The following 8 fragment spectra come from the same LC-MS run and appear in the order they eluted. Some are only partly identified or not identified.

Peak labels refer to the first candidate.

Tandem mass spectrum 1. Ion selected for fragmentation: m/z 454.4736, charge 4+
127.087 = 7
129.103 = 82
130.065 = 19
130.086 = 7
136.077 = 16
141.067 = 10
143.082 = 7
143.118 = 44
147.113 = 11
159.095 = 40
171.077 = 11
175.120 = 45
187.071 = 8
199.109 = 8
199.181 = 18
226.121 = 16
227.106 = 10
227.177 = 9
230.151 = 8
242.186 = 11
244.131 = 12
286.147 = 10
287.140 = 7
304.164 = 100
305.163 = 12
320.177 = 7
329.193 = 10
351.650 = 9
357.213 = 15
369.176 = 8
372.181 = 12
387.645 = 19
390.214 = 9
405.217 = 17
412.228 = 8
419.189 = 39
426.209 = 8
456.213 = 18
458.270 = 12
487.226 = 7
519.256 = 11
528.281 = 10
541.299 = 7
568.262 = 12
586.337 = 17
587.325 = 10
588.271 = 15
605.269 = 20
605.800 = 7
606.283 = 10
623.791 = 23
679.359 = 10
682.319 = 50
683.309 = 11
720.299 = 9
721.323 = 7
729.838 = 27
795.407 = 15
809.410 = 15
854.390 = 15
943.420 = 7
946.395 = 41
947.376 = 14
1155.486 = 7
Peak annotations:
175.120 → y1 +R
304.164 → y2 +E
419.189 → y3 +D
605.269 → y4 +W
720.299 → y5 +D
946.395 → y7 +PE
588.271 → y9^2+ +SK(+14.02)
623.791 → y10^2+ +A
729.838 → y12^2+ +PD
242.186 → b2 +IK
357.213 → b3 +D
605.800 → b11^2+
286.147 → y2-H2O
287.140 → y2-NH3
351.650 → y5-H2O^2+
721.323 → y12-NH3^2+
456.213 → int. KDPD
Best hit: IKDPDASK(+14.02)PEDWDER [fairly confident]
PTMs: methylation on K8; Chemical formula: C78H119N21O29; Theoretical neutral mass: 1813.8483 Da; Neutral mass: 1813.865 Da

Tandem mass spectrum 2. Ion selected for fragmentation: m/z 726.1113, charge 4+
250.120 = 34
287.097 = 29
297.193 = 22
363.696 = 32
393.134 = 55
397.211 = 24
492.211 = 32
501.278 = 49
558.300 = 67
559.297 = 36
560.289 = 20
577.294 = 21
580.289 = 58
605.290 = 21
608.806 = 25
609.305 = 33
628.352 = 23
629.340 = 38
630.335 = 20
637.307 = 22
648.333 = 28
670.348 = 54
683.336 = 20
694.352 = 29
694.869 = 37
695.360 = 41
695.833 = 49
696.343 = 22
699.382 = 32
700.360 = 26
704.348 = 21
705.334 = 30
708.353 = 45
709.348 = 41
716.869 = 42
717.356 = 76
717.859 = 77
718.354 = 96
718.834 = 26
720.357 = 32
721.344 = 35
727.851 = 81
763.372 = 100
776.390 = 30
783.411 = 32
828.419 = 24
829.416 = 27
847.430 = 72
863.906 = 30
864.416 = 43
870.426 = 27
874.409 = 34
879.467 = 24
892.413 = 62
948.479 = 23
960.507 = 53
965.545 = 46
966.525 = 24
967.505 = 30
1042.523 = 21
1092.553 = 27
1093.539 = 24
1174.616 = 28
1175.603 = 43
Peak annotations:
501.278 → y5
558.300 → y6 +G
629.340 → y7 +A
363.696 → y8^2+ +P
783.411 → y9 +G
870.426 → y10 +S
721.344 → y16^2+
863.906 → y19^2+ +P(+15.99)GD
879.467 → b10
1175.603 → b14
864.416 → y19^2+ 13C
Best hit: GLTGPIGP(+15.99)P(+15.99)GPAGAP(+15.99)GDKGESGP(+15.99)SGPAGPTGAR [doubtful] or GLTGP(+15.99)IGPP(+15.99)GPAGAP(+15.99)GDKGESGP(+15.99)SGPAGPTGAR [doubtful] or GLTGPIGPP(+15.99)GP(+15.99)AGAP(+15.99)GDKGESGP(+15.99)SGPAGPTGAR [doubtful]
Neutral mass: 2900.416 Da

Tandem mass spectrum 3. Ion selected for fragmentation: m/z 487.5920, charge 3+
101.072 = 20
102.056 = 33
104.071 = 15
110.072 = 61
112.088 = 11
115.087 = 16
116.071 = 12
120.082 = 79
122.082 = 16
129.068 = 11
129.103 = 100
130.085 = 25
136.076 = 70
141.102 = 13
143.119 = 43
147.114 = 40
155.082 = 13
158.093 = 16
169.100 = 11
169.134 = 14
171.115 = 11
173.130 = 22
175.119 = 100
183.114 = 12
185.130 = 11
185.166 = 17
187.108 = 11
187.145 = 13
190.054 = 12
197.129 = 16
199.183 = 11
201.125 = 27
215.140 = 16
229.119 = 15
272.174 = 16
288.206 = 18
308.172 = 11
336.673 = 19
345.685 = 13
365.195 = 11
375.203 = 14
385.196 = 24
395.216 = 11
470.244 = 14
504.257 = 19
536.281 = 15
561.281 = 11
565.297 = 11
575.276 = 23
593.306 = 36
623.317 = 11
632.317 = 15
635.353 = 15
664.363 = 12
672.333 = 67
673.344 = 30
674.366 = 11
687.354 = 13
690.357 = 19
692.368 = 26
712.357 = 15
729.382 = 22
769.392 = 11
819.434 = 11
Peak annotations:
175.119 → y1 +R
375.203 → y3 +AE
575.276 → y5 +AE
672.333 → y6 +P
336.673 → y6^2+
769.392 → y7 +P
385.196 → y7^2+
171.115 → b2 +GI
365.195 → b3 +H(+57.02)
593.306 → b5 +VE
692.368 → b6 +V
395.216 → b7^2+ +P
158.093 → y1-NH3
674.366 → b6-H2O
143.119 → a2
536.281 → int. IH(+57.02)VE
102.056 → imm. E
110.072 → imm. H
112.088 → imm. R-NH3
Best hit: GIH(+57.02)VEVPPAEAER [tentative] or GIHVE(+57.02)VPPAEAER [doubtful] or (+57.02)-GIHVEVPPAEAER [doubtful]
Neutral mass: 1459.754 Da

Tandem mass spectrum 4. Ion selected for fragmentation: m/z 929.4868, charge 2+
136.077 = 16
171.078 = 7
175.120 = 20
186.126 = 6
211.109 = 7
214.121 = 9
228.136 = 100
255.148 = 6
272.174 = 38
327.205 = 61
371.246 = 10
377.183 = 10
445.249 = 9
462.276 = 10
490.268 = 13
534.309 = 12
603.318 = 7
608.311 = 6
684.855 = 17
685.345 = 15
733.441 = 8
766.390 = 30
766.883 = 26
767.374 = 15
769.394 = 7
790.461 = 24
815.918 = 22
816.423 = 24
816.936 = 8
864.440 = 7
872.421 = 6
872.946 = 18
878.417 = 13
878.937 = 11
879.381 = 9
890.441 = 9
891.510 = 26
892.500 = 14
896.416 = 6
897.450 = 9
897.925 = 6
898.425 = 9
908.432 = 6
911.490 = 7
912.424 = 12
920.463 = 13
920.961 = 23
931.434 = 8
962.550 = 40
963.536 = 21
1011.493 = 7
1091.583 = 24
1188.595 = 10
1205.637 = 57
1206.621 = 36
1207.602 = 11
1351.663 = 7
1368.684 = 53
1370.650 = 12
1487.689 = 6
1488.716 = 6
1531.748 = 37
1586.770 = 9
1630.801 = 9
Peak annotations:
175.120 → y1 +R
272.174 → y2 +P
371.246 → y3 +V
534.309 → y4 +Y
733.441 → y6 +GK(+14.02)
790.461 → y7 +G
891.510 → y8 +T
962.550 → y9 +A
1091.583 → y10 +E
1205.637 → y11 +N
603.318 → y11^2+
1368.684 → y12 +Y
684.855 → y12^2+
1531.748 → y13 +Y
766.390 → y13^2+
1630.801 → y14 +V
815.918 → y14^2+
872.946 → y15^2+ +N
228.136 → b2 +IN
327.205 → b3 +V
490.268 → b4 +Y
767.374 → b6 +YN
896.416 → b7 +E
1487.689 → b13
1586.770 → b14 +V
255.148 → y2-NH3
1188.595 → y11-NH3
1351.663 → y12-NH3
864.440 → y15-NH3^2+
211.109 → b2-NH3
878.417 → b7-H2O
879.381 → b7-NH3
462.276 → a4
920.463 → parent-H2O^2+
920.961 → parent-NH3^2+
186.126 → int. NV-CO
214.121 → int. NV
377.183 → int. NVY
136.077 → imm. Y
816.423 → y14^2+ 13C
Best hit: INVYYNEATGGK(+14.02)YVPR [fairly confident]
PTMs: methylation on K12; Chemical formula: C85H128N22O25; Theoretical neutral mass: 1856.9421 Da; Neutral mass: 1856.959 Da

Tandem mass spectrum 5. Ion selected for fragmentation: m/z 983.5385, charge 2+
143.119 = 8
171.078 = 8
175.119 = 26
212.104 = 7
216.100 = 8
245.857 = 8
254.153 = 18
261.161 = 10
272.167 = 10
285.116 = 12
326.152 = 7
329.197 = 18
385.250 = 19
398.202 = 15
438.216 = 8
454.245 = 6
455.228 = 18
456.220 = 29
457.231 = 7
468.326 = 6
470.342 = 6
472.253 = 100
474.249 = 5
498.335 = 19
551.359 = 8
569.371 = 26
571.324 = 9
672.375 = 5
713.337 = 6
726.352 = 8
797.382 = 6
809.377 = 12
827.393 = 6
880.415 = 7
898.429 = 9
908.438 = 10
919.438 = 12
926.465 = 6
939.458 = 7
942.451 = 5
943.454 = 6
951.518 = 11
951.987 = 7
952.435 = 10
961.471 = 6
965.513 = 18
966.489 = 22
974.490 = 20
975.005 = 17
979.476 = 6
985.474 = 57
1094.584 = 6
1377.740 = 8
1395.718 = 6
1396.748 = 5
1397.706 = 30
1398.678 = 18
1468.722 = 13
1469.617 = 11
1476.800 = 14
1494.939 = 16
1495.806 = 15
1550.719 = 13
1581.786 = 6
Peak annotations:
261.161 → y2 +NK
472.253 → y4 +PN
571.324 → y5 +V
672.375 → y6 +T
1397.706 → y13
1468.722 → y14 +A
1581.786 → y15 +I
272.167 → b2 +EK(+14.02)
385.250 → b3 +L
498.335 → b4 +I
569.371 → b5 +A
1395.718 → b13
454.245 → y4-H2O
455.228 → y4-NH3
726.352 → y14-NH3^2+
254.153 → b2-H2O
551.359 → b5-H2O
1377.740 → b13-H2O
1476.800 → b14-H2O
975.005 → parent-NH3^2+
Best hit: EK(+14.02)LIAPVAEEEATVPNNK [doubtful] or E(+14.02)KLIAPVAEEEATVPNNK [doubtful]
Neutral mass: 1965.062 Da

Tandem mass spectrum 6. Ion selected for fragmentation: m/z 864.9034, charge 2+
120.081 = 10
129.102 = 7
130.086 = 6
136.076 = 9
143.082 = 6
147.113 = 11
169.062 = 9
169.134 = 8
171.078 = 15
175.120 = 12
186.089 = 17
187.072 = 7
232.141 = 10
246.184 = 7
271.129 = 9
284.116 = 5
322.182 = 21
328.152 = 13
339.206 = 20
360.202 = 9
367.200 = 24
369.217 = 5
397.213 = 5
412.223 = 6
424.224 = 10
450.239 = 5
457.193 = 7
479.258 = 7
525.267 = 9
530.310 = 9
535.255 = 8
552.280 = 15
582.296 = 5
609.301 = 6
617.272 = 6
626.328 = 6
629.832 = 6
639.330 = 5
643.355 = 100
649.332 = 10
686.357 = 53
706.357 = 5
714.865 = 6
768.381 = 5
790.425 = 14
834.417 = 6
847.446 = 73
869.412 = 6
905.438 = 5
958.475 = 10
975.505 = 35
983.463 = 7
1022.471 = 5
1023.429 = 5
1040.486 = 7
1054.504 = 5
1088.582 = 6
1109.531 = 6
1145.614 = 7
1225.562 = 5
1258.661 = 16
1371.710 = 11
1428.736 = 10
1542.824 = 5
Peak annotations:
147.113 → y1 +K
246.184 → y2 +V
639.330 → y5 +YTE
768.381 → y6 +E
905.438 → y7 +H
1109.531 → y9 +GF
271.129 → b2 +(+27.99)-EL
328.152 → b3 +G
457.193 → b4 +E
129.102 → y1-H2O
130.086 → y1-NH3
120.081 → imm. F
136.076 → imm. Y
Best hit: (+27.99)-ELGEYGFHEYTEVK [tentative]
Neutral mass: 1727.792 Da

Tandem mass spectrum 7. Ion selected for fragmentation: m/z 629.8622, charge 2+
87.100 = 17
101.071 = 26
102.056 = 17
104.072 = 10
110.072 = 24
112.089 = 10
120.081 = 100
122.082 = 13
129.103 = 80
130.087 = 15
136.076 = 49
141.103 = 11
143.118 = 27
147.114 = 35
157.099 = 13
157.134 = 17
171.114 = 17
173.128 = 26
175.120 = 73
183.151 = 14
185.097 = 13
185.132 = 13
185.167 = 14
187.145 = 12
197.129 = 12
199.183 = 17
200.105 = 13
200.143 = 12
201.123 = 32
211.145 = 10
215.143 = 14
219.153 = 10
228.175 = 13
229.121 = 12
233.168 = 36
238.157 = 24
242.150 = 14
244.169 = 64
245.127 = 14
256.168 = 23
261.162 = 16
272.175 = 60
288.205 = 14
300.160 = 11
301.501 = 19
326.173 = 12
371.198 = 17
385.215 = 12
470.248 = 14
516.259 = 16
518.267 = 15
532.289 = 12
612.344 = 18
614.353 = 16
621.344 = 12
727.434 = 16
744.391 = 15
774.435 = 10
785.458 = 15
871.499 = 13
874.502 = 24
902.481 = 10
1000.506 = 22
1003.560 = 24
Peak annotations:
147.114 → y1 +K
244.169 → y2 +P
614.353 → y5 +QEL
727.434 → y6 +I
874.502 → y7 +F
1003.560 → y8 +E
256.168 → b2 +K(+27.99)V
385.215 → b3 +E
532.289 → b4 +F
902.481 → b7 +IQE
130.087 → y1-NH3
238.157 → b2-H2O
129.103 → a1
228.175 → a2
621.344 → parent-NH3^2+
371.198 → int. IQE
518.267 → int. EFIQ
101.071 → imm. Q
102.056 → imm. E
120.081 → imm. F
Best hit: K(+27.99)VEFIQELPK [leaning] or (+27.99)-KVEFIQELPK [doubtful]
Neutral mass: 1257.710 Da

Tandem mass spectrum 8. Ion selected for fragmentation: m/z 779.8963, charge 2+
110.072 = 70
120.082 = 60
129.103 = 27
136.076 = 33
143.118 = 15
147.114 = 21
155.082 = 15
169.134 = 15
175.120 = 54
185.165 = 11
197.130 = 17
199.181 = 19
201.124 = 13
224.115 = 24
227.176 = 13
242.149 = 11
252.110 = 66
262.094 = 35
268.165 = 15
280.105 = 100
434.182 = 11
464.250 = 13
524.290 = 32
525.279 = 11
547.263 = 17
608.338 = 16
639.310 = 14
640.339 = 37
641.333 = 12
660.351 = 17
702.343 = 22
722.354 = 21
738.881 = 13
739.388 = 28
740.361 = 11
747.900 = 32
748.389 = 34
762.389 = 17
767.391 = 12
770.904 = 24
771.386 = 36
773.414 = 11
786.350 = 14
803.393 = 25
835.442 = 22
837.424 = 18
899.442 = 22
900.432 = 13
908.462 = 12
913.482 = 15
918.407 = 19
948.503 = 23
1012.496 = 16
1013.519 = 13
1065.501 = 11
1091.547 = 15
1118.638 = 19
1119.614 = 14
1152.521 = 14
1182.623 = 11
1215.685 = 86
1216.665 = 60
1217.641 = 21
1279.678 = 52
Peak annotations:
175.120 → y1 +R
524.290 → y4 +TTF
639.310 → y5 +D
786.350 → y6 +M(+15.99)
899.442 → y7 +L
1012.496 → y8 +L
1182.623 → y10 +GL
1279.678 → y11 +P
640.339 → y11^2+
280.105 → b2 +(+27.99)-NH
434.182 → b4 +PG
547.263 → b5 +L
660.351 → b6 +L
722.354 → y6-CH4SO
1215.685 → y11-CH4SO
262.094 → b2-H2O
252.110 → a2
771.386 → parent-NH3^2+
155.082 → int. PG
199.181 → int. LL-CO
227.176 → int. LL
268.165 → int. PGL
110.072 → imm. H
120.082 → imm. F
Best hit: (+27.99)-NHPGLLLM(+15.99)DTTFR [leaning]
Neutral mass: 1557.778 Da

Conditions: Origin (species): Homo sapiens. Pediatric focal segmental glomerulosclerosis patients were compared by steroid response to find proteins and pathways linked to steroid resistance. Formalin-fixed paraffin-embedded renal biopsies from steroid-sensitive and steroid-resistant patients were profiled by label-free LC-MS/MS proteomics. Sample conditions: material: kidney biopsy, formalin-fixed paraffin-embedded; clinical group: focal segmental glomerulosclerosis (children). Cleaved with trypsin. Acquisition details: instrument Q Exactive HF, fragmentation HCD.